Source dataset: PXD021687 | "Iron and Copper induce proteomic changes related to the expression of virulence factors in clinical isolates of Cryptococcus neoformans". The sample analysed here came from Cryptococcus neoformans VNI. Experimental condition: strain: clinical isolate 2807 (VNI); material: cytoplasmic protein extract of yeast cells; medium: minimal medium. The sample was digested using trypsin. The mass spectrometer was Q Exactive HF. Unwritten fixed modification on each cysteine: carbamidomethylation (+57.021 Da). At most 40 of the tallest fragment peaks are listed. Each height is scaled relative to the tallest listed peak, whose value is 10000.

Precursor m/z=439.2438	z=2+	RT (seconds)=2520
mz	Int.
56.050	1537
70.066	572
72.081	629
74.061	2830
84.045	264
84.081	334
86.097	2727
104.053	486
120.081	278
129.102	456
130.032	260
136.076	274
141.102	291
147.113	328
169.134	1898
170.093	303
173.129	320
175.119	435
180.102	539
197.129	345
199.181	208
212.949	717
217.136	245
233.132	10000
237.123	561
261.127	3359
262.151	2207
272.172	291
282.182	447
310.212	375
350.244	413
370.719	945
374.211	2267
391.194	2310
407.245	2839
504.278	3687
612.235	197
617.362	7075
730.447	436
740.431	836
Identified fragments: y1 at 175.12; y2 at 262.15; y3 at 391.19; y4 at 504.28; y5 at 617.36; y6 at 730.45; b2 at 261.13; b3 at 374.21; b2-64 at 197.13; b3-64 at 310.21; a2 at 233.13; precursor-64^2+ at 407.25; imm E-18 at 84.05; imm L/I at 86.10; imm M at 104.05
Sequence: M[+15.9949]ILIESR (prob. 0.99)
Explained intensity: 71%
Backbone bonds with an ion: 6 of 6
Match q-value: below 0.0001
Source protein: Small subunit ribosomal protein S13e (CNAG_01153, J9VKK2)
Position in protein: 115-121
Measured neutral mass: 876.473 Da
Residues whose order the peaks leave open: none